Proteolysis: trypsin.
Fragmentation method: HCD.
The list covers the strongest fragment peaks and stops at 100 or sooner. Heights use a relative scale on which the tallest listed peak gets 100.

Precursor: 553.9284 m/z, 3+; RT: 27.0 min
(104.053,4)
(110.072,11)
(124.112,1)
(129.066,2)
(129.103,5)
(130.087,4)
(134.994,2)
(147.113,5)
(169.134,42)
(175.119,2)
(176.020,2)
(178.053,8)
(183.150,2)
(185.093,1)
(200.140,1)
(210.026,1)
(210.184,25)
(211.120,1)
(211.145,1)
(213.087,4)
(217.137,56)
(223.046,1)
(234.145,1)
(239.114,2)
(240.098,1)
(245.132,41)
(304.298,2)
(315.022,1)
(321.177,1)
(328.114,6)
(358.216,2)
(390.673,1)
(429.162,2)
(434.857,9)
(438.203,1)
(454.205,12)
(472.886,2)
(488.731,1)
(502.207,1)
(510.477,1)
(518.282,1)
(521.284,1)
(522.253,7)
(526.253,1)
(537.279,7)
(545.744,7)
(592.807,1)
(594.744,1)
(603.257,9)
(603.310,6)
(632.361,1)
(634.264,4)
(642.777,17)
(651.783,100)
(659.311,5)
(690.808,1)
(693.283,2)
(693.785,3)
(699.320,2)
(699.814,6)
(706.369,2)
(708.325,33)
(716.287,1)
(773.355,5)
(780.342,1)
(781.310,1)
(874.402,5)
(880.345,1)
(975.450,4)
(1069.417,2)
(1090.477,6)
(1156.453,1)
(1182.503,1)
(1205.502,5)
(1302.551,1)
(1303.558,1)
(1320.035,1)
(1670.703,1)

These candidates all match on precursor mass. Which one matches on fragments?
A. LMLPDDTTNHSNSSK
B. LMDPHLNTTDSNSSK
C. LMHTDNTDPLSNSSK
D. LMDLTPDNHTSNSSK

The answer is A, LMLPDDTTNHSNSSK.

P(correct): 99%
Peak identities: 104.053 (imm(M)), 110.072 (imm(H)), 129.103 (y1-H2O), 130.087 (y1-NH3), 147.113 (y1), 183.150 (internal LP-CO), 185.093 (internal PD-CO), 211.145 (internal LP), 213.087 (internal PD), 217.137 (a2), 234.145 (y2), 245.132 (b2), 321.177 (y3), 328.114 (internal PDD), 358.216 (b3), 429.162 (internal PDDT), 434.857 (y12^3), 454.205 (internal TTNH), 522.253 (y5), 545.744 (y10^2), 594.744 (y11-NH3^2), 603.257 (y11^2), 642.777 (y12-H2O^2), 651.783 (y12^2), 659.311 (y6), 699.320 (y13-H2O^2), 699.814 (y13-NH3^2), 708.325 (y13^2), 773.355 (y7), 874.402 (y8), 975.450 (y9), 1090.477 (y10), 1205.502 (y11), 1302.551 (y12), 1303.558 (y12 iso1)